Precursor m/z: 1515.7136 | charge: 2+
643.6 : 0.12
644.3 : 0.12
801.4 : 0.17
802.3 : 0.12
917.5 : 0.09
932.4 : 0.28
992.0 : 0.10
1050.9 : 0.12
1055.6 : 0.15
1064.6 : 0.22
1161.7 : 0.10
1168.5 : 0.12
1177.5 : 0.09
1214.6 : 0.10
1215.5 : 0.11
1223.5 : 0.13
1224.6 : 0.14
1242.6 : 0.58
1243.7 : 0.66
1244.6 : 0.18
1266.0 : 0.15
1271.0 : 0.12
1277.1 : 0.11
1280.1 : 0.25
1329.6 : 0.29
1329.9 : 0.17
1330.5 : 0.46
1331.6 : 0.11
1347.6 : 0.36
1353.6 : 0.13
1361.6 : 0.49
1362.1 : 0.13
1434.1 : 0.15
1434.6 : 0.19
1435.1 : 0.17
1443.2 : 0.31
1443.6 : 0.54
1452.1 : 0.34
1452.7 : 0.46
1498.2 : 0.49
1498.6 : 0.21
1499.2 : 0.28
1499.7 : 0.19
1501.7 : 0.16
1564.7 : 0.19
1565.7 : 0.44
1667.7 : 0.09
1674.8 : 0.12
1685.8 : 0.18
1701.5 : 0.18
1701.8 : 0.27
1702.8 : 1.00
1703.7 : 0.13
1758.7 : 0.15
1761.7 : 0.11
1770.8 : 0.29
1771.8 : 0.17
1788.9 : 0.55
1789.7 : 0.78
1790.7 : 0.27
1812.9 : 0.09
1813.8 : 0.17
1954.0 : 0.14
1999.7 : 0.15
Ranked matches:
- SMNQSLGADRSAGAAFHSPNVMGTGIYYK (high, 90%)
Formula: C130H200N38O42S2; Precursor mass error: +0.1 ppm; Share of listed intensity explained: 19%; Protein: Porin (BAE27_08655, A0A1E7YM41); Protein positions: 149-177; Precursor neutral mass: 3029.413 Da
Fragment assignments:
mz,ion
1242.6,y11
1788.9,b18
1770.8,b18-H2O
1329.6,y12
932.4,y8
1701.8,b17
1564.7,b16
801.4,y7
1224.6,y11-H2O
1812.9,y17

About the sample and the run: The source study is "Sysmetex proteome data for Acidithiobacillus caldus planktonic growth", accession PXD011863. This sample is of Acidithiobacillus caldus origin. Conditions of this sample: material: planktonic cells. Digestion of the proteins employed trypsin. Measurements were performed with LTQ Orbitrap Elite as the instrument. Expect fragment mass errors of up to 0.5 m/z.